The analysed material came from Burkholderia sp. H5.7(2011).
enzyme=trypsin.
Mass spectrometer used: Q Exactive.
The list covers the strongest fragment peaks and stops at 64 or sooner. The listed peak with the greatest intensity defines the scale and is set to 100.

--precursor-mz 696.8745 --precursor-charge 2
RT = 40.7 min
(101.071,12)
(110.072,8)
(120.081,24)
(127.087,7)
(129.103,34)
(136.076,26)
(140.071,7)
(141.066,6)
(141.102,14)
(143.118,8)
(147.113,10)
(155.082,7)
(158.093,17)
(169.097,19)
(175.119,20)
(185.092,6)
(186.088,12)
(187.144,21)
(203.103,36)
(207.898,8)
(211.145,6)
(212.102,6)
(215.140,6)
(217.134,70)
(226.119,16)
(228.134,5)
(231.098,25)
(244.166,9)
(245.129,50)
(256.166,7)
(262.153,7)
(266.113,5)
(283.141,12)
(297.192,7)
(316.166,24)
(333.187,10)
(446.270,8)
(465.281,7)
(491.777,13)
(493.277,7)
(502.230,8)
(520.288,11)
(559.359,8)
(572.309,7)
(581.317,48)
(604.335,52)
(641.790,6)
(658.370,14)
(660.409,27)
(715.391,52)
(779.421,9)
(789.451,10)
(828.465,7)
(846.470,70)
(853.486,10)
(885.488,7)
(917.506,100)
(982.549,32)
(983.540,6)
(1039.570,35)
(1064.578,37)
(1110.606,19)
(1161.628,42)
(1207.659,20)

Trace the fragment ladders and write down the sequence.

The 2+ precursor at m/z 696.8745 corresponds to a neutral mass of 1391.734 Da.

y series, C-terminal residue first, counted from water plus a proton (19.018):
y1 175.119: +156.101 = R
y2 262.153: +87.034 = S
y? 658.370: +396.217 = a gap, left open
y? 715.391: +57.021 = G
y? 828.465: +113.074 = L/I
y? 885.488: +57.023 = G
y? 982.549: +97.061 = P
y? 1039.570: +57.021 = G
y? 1110.606: +71.036 = A
y? 1207.659: +97.053 = P
From the last y ion to the intact peptide (MH+): 185.08 = tentatively A + N, or G + Q, order unknown

Take a proton (1.007) as the start and read the b series from the N-terminus:
b2 186.088: +185.081 = tentatively A + N, or G + Q, order unknown
b3 283.141: +97.053 = P

What the steps support is <gap 185.081>PAGPGLG<gap 396.217>SR; they leave the rest open. Mass does not tell L from I, so L stands for either.

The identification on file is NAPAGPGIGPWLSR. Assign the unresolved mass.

185.081 Da is NA, whose residues add up to 185.080.
396.217 Da is PWL, whose residues add up to 396.216.
Peptide mass: 1391.731 Da (calculated).

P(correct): 99%
Ion assignments: a2 at 158.093, y1 at 175.119, b2 at 186.088, int(GPG) at 212.102, int(PAG) at 226.119, int(GIG) at 228.134, y2-NH3 at 245.129, y2 at 262.153, b3-NH3 at 266.113, b3 at 283.141, y9++ at 491.777, int(PAGPGI) at 493.277, y10++ at 520.288, y12++ at 604.335, y5 at 658.370, y6 at 715.391, y7 at 828.465, y8 at 885.488, y9 at 982.549, y10 at 1039.570, y11 at 1110.606, y12 at 1207.659
Probably co-isolated: TEPFAGETLLSAR/2 at m/z 696.36, with b2 at 231.098, y3 at 333.187, y4 at 446.270, y5 at 559.359, y6 at 660.409, y7 at 789.451, y8 at 846.470, y9 at 917.506, y10 at 1064.578, y11 at 1161.628